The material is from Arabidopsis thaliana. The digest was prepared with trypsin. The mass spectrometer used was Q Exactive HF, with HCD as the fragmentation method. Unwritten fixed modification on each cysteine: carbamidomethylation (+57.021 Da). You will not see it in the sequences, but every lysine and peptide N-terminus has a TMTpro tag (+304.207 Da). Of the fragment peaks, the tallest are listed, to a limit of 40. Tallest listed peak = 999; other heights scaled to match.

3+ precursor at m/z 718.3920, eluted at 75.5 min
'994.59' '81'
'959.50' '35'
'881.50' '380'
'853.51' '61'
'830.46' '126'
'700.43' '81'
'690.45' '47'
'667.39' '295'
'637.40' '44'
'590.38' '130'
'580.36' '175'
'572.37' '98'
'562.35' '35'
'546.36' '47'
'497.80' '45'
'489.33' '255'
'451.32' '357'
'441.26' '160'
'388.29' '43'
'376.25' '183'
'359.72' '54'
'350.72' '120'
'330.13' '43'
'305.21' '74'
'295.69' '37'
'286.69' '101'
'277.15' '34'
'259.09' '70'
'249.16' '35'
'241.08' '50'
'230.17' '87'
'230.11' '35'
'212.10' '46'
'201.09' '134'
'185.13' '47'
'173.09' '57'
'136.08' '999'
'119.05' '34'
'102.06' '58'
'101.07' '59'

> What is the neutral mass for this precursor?
Computed: 2152.154 Da. Method: (m/z − 1.00728) × 3.

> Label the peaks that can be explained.
  451.32 y1+
  580.36 y2+
  667.39 y3+
  830.46 y4+
  959.50 y5+
  376.25 b1+
  489.33 b2+
  590.38 b3+
  881.50 b5+
  994.59 b6+
  562.35 y2-H2O+
  572.37 b3-H2O+
  700.43 b4-H2O+
  853.51 a5+
  173.09 internal-AE-CO
  185.13 internal-LA
  201.09 internal-AE
  212.10 internal-TQ-H2O
  230.11 internal-TQ
  241.08 internal-EE-H2O
  249.16 internal-YL-CO
  259.09 internal-EE
  277.15 internal-YL
  330.13 internal-AEE
  101.07 imm. Q
  102.06 imm. E
  136.08 imm. Y
  305.21 tag ion

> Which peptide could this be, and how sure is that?
#1 AITQYLAEEYSEK (0.99)

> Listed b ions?
b1, b2, b3, b5 and b6.

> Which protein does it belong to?
Glutathione S-transferase F8, chloroplastic (GSTF8, Q96266), residues 118 to 130 (other genes whose proteins hold it: 4).

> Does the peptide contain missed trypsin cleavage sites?
It has none.